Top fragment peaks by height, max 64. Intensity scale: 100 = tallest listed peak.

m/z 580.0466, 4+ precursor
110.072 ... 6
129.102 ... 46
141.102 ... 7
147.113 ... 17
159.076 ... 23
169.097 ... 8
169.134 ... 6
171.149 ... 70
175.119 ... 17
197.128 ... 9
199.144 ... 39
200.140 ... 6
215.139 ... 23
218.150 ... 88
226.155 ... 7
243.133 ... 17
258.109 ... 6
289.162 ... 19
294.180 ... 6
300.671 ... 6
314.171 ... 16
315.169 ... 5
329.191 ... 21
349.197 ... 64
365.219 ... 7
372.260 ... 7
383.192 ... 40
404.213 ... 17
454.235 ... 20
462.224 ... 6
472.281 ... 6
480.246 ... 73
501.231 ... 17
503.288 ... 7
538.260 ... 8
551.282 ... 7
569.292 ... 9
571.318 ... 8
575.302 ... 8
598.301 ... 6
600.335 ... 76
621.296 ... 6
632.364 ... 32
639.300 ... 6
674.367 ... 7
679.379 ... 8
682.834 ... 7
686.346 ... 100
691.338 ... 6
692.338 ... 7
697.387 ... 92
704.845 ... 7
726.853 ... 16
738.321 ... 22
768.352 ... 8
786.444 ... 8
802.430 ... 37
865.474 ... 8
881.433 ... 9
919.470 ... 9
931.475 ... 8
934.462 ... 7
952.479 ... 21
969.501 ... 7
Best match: IESAHTELAKDDAAPAPPVADAK
ID confidence: 0.99
Molecular formula: C100H161N27O36 | Theoretical neutral mass: 2316.1598 Da | Error: -1.1 ppm | Matched intensity: 61% | Protein's organism: Homo sapiens | Residues whose order the peaks leave open: I1-E2, S3-H5, K10-D11, D12-A13, P15-A16, A20-D21
Interpreted peaks: immonium H (110.072), y_1-H2O (129.102), int AP-CO (141.102), y_1 (147.113), int SA (159.076), int AP (169.097), int PV-CO (169.134), int PV (197.128), y_2-H2O (200.140), a_2 (215.139), y_2 (218.150), b_2 (243.133), int DAA (258.109), int PPV (294.180), y_6++ (300.671), int ELA (314.171), y_3-H2O (315.169), y_7++ (349.197), int APPV (365.219), b_4-H2O (383.192), y_4 (404.213), int PPVAD (480.246), y_5 (503.288), b_5 (538.260), int PPVADA (551.282), b_11++ (598.301), y_6 (600.335), b_6-H2O (621.296), b_6 (639.300), y_7-H2O (679.379), b_13++ (691.338), y_7 (697.387), b_14++ (726.853), b_7 (768.352), y_9 (865.474), b_8 (881.433), b_9-H2O (934.462), b_9 (952.479)

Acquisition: This sample is of Homo sapiens origin. Tandem mass spectra were obtained by HCD.